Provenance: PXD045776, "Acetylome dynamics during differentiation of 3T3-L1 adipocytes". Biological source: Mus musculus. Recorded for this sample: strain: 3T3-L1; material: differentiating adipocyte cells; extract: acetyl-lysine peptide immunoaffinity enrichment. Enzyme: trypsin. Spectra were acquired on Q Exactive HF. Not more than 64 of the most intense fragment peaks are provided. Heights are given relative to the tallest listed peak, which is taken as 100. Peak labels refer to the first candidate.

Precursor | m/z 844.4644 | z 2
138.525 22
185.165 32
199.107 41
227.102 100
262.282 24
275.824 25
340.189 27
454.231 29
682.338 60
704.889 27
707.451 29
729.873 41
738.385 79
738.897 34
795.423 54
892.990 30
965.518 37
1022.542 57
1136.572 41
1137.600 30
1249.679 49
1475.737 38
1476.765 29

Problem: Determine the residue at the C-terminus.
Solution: Arginine, written R.

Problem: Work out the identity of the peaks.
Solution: a2 = 185.165, int(PE-CO) = 199.107, int(PE) = 227.102, int(IPE) = 340.189, int(PELN) = 454.231, y6 = 682.338, y13-NH3²⁺ = 729.873, y13²⁺ = 738.385, y7 = 795.423, y8 = 965.518, y9 = 1022.542, y10 = 1136.572, y11 = 1249.679

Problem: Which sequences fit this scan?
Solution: VIPELNGK[Acetyl]LTGMAFR (high, 99%)